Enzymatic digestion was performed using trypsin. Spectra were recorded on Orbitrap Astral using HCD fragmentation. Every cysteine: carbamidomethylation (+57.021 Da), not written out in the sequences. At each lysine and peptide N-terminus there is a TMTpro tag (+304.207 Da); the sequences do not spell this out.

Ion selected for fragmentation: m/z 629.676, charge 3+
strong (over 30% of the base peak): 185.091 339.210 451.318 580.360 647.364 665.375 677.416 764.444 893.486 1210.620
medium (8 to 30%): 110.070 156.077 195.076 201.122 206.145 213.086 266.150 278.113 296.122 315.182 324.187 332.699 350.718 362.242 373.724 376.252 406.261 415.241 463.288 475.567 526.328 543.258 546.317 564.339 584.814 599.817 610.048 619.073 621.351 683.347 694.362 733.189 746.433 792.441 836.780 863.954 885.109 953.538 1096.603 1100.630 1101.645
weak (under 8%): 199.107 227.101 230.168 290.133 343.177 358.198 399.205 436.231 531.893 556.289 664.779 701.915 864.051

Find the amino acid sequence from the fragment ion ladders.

The precursor ion at m/z 629.676 carries charge 3+, so its neutral mass is 1886.006 Da.

Here is the y series, read from the C-terminus and starting from water plus a proton (19.018):
y1 451.318: +432.300 = K(+304.21)
y2 580.360: +129.042 = E
y3 677.416: +97.056 = P
y4 792.441: +115.025 = D
The gap from the last y ion to the whole peptide (MH+) is 1094.57, which corresponds to residues not identified by this step

b ions: N-terminus first, starting mass one proton (1.007):
b1 376.252: +375.245 = A with the terminal +304.21
b2 463.288: +87.036 = S
b3 564.339: +101.051 = T
b4 665.375: +101.036 = T
b5 764.444: +99.069 = V
b6 893.486: +129.042 = E
b(n) 1210.620: +317.134 = a gap that could be M + W
Last b ion to MH+ minus water: 658.38 = residues not identified by this step

Across the two ladders, b 893.486 to the complement of y 792.441: 202.09 = a gap that could be A + M, or T + T

Sequence with mass gaps: ASTTVE<202.09>DPEK.

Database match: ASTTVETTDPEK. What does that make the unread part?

202.09: TT, 202.095 by calculation
Total: 1886.013 Da calculated, 1886.006 Da from the precursor.

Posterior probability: 0.99
Annotated peaks: y(1) = 451.318 | y(2) = 580.360 | y(3) = 677.416 | y(3)^2 = 339.210 | y(4) = 792.441 | b(1) = 376.252 | b(2) = 463.288 | b(3) = 564.339 | b(4) = 665.375 | b(5) = 764.444 | b(6) = 893.486 | b(9) = 1210.620 | b(3)-H2O = 546.317 | b(4)-H2O = 647.364 | b(5)-H2O = 746.433 | int. DP-CO = 185.091 | int. PE-CO = 199.107 | int. TV = 201.122 | int. DP = 213.086 | int. PE = 227.101 | int. STT = 290.133